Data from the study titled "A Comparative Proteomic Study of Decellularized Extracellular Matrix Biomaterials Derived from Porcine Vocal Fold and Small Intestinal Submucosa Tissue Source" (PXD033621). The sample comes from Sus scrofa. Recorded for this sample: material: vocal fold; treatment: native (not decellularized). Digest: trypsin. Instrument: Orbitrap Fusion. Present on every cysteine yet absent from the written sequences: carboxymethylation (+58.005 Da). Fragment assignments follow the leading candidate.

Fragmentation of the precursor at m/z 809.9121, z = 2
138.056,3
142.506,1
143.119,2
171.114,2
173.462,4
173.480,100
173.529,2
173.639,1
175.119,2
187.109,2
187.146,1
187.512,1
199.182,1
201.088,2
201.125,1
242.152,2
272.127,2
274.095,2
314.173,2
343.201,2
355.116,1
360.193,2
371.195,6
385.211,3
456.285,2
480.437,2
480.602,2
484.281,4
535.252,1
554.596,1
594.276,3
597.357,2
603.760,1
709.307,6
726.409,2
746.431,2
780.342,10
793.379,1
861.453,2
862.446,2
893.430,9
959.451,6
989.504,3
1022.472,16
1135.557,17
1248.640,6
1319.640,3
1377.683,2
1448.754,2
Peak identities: 1135.557 y11, 1022.472 y10, 780.342 y8, 893.430 y9, 709.307 y7, 371.195 b4, 1248.640 y12, 484.281 b5, 385.211 internal AAEI, 594.276 y6, 726.409 b7, 171.114 b2, 456.285 a5, 272.127 internal AAE, 343.201 a4, 242.152 b3, 314.173 internal AEI, 143.119 a2, 1377.683 y13
Peptide candidates:
1. VAAEILEIADTSSGDK	0.99
Chemical formula: C68H115N17O28
Calculated mass: 1617.8097 Da
Matched intensity: 38%
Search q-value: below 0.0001
Observed mass: 1617.810 Da